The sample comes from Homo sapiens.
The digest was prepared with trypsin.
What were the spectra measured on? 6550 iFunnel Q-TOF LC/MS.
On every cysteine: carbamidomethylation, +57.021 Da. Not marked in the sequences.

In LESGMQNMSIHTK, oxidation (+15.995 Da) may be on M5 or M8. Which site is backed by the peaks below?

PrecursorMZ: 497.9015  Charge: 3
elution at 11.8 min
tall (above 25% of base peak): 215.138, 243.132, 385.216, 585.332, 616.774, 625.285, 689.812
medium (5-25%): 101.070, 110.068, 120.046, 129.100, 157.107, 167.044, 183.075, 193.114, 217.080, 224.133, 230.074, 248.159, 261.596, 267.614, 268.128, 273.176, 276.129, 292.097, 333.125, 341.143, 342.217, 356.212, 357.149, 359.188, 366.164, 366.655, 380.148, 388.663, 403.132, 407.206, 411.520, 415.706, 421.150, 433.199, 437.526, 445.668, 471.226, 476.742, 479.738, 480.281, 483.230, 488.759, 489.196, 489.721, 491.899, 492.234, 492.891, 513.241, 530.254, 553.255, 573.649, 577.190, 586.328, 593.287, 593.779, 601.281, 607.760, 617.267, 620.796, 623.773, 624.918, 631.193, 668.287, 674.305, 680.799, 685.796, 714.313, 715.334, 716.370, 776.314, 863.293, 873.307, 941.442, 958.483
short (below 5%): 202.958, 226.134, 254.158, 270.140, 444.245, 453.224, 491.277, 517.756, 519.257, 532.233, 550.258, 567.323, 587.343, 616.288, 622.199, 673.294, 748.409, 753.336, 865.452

Modification site M5, peptide LESGM(+15.99)QNMSIHTK. Putting the modification on M5 matches y7^2 at 415.706, y6 at 716.370 and b7 at 776.314; putting it on M8 does not.

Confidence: very high
Fragment annotation:
215.138 a2
243.132 b2
625.285 y11^2
385.216 y3
689.812 y12^2
616.774 y11-17^2
585.332 y5
492.234 precursor-18^3 isotope
680.799 y12-18^2
101.070 Imm-Q
491.899 precursor-18^3
593.287 y11-64^2
193.114 y3^2
716.370 y6
776.314 b7
415.706 y7^2
553.255 y9^2
479.738 y8^2
248.159 y2
941.442 y8-17
129.100 y1-18
110.068 Imm-H
217.080 internal ES
958.483 y8
471.226 y8-17^2
480.281 y4-18
673.294 b12^2
616.288 y11-18^2
567.323 y5-18